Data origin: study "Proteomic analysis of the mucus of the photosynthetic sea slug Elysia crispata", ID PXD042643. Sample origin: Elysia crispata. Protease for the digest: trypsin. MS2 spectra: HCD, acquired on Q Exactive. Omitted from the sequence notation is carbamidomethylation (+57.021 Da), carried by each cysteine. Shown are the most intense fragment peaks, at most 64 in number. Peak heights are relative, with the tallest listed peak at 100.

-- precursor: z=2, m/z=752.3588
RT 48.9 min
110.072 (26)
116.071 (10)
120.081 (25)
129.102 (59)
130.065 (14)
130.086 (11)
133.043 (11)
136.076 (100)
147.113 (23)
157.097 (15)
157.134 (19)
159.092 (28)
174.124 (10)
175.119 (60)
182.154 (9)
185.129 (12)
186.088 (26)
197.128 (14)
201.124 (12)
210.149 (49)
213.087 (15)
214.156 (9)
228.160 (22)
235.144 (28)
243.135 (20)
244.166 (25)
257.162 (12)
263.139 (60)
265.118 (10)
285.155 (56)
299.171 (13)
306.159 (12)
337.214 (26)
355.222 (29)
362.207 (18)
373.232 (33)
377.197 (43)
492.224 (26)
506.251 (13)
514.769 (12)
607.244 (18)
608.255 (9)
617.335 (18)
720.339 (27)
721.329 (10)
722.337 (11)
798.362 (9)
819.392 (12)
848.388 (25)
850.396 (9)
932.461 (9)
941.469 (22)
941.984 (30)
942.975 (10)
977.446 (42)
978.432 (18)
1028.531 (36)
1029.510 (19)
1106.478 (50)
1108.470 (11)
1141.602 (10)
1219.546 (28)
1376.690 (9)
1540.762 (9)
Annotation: a2 (129.102), b2 (157.097), y1 (175.119), a3 (257.162), b3 (285.155), GQL internal (299.171), y2 (306.159), y3 (377.197), y4 (492.224), y5 (607.244), y6 (720.339), y7 (848.388), y8 (977.446), y9 (1106.478), y10 (1219.546)
Best match: VGQLEEQLDDAMR - confident, 99%
Mods: none; Theoretical neutral mass: 1502.7035 Da; Error: -0.3 ppm; Explained intensity: 33%; Cleavages seen: 11 of 12; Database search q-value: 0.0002; Protein match: IF rod domain-containing protein (RRG08_054464, A0AAE1CTR4); Protein's organism: Elysia crispata; Measured neutral mass: 1502.703 Da